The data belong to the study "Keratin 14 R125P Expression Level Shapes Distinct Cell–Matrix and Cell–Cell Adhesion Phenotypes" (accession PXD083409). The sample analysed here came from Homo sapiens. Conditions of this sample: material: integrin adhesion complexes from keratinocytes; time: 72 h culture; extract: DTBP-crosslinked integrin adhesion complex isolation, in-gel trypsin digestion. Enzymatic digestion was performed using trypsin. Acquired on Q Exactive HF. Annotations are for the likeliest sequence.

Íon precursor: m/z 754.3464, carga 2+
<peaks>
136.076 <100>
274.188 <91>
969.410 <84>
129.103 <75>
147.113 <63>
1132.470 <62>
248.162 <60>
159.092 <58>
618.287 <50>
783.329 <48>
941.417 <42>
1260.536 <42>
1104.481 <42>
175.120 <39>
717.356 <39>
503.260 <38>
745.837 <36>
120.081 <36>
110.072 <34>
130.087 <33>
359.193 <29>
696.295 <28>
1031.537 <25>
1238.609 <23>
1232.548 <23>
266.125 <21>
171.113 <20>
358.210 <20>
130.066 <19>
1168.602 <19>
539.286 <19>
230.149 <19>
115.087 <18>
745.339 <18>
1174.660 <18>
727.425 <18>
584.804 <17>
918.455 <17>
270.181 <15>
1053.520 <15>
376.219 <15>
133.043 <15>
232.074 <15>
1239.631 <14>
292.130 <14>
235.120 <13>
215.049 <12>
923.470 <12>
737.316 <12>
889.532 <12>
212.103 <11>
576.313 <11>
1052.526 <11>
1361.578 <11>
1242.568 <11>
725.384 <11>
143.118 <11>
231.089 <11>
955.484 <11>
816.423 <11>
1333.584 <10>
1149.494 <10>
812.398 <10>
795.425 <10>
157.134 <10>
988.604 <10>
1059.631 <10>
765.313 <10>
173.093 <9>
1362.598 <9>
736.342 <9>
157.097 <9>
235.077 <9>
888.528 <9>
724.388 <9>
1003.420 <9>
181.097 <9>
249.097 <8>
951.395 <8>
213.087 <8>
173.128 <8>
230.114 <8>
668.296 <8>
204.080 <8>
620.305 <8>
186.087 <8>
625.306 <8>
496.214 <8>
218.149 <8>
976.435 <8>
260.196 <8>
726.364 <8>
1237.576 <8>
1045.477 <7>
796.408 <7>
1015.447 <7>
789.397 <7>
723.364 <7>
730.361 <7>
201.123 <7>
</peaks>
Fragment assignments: -
Peptide: no peptide assigned
Neutral mass: 1506.678 Da